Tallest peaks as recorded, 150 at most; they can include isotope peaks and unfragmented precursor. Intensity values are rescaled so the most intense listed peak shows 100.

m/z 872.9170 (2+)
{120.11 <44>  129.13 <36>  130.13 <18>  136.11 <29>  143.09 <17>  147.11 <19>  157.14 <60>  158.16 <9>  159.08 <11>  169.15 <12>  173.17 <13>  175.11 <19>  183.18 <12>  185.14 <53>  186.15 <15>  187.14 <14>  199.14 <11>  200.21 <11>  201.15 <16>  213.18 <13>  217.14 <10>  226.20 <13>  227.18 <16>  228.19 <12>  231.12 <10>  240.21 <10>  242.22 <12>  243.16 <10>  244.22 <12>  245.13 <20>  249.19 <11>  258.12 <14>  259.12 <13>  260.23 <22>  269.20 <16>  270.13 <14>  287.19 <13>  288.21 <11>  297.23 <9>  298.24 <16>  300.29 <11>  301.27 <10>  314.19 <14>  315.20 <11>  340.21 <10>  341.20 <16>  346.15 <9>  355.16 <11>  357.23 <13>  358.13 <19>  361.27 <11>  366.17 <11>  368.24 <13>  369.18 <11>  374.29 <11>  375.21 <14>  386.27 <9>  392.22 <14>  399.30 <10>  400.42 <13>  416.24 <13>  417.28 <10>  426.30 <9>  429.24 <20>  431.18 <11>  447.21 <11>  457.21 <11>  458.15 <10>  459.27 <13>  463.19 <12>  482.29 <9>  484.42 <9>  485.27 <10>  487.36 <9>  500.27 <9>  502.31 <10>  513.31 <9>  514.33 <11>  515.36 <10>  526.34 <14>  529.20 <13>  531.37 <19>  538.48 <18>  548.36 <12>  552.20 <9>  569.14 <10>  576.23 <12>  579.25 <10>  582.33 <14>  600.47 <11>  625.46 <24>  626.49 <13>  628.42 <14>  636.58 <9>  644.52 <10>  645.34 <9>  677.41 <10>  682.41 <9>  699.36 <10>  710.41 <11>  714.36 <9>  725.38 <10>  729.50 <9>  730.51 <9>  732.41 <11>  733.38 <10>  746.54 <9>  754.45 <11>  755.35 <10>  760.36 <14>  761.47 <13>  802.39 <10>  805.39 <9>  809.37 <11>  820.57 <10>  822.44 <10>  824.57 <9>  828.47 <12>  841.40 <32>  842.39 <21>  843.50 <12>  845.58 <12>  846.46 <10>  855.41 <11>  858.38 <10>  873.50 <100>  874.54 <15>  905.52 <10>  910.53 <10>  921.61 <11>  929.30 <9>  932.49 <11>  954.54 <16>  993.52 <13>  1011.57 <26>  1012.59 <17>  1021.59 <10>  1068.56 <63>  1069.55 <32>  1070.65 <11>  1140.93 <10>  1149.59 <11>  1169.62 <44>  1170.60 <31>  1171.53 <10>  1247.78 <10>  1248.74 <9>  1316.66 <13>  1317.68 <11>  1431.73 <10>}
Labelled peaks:
- y1, 147.11
- y2, 260.23
- y3, 375.21
- y5, 625.46
- y6, 754.45
- y7, 841.40
- y8, 954.54
- y9, 1011.57
- y10, 1068.56
- y11, 1169.62
- y12, 1316.66
- y13, 1431.73
- b2, 185.14
- b3, 314.19
- b4, 429.24
- b5, 576.23
- b6, 677.41
- y1-H2O, 129.13
- y2-H2O, 242.22
- y3-H2O, 357.23
- y9-H2O, 993.52
- a2, 157.14
- imm(F), 120.11
- imm(Y), 136.11
- y5 isotope, 626.49
- y7 isotope, 842.39
- y9 isotope, 1012.59
- y10 isotope, 1069.55
- y11 isotope, 1170.60
- y12 isotope, 1317.68
First choice: ALEDFTGGLSESYDLK
Chance of being right: 99%
Could also be: none
Molecular formula: C77H117N17O29
Theoretical neutral mass: 1743.8203 Da
Precursor error: -0.5 ppm
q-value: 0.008
Observed mass: 1743.819 Da
Specificity: one end was not made by the enzyme
Residues whose order the peaks leave open: A1-L2, S12-Y13

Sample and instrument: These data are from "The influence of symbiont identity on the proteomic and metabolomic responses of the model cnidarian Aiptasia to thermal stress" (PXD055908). The sample material stems from Exaiptasia diaphana. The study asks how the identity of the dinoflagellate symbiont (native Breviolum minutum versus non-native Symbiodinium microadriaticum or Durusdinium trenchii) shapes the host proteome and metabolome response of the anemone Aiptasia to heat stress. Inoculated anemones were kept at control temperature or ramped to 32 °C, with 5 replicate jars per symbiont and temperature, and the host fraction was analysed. The sample: material: host tissue fraction (symbionts removed). Proteolysis: trypsin. The instrument in this experiment was Orbitrap Fusion Lumos; ions were fragmented by HCD. Fragment m/z values are accurate only to about 0.5.